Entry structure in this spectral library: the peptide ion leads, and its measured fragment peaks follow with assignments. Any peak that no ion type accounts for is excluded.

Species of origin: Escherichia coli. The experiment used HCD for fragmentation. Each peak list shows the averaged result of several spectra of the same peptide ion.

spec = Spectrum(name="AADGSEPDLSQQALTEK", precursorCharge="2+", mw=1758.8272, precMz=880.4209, peaks=[(115.086, 76, "a2"), (129.102, 65, "y1-H2O"), (143.081, 191, "b2"), (147.113, 97, "y1"), (213.087, 74, "internal PD"), (244.090, 52, "internal ADG"), (258.108, 103, "b3"), (315.129, 68, "b4"), (377.202, 229, "y3"), (384.150, 52, "b5-H2O"), (490.285, 126, "y4"), (513.194, 188, "b6-H2O"), (561.320, 120, "y5"), (615.322, 216, "y11 2+"), (689.379, 58, "y6"), (817.437, 101, "y7"), (904.469, 308, "y8"), (1017.549, 80, "y9"), (1229.634, 999, "y11")])
Assignment confidence: 0.99

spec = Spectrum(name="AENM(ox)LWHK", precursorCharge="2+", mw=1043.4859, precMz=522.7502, peaks=[(84.045, 261, "imm. E-H2O"), (84.081, 779, "imm. K-NH3"), (86.097, 754, "imm. L/I"), (87.055, 210, "imm. N"), (101.107, 49, "imm. K"), (102.055, 506, "imm. E"), (104.053, 50, "imm. M"), (110.071, 999, "imm. H"), (129.102, 698, "y1-H2O"), (130.086, 425, "y1-NH3"), (147.113, 623, "y1"), (159.092, 107, "imm. W"), (173.092, 812, "a2"), (201.087, 336, "b2"), (262.086, 161, "internal NM(ox)"), (266.161, 246, "y2-H2O"), (284.172, 423, "y2"), (296.150, 50, "internal WH-CO"), (315.130, 122, "b3"), (324.145, 185, "internal WH"), (375.169, 79, "internal NM(ox)L"), (437.228, 65, "internal LWH"), (462.165, 44, "b4"), (470.251, 161, "y3"), (583.335, 94, "y4"), (666.370, 61, "y5-CH4SO"), (730.370, 69, "y5"), (780.415, 83, "y6-CH4SO"), (844.412, 65, "y6")])
Assignment confidence: 0.99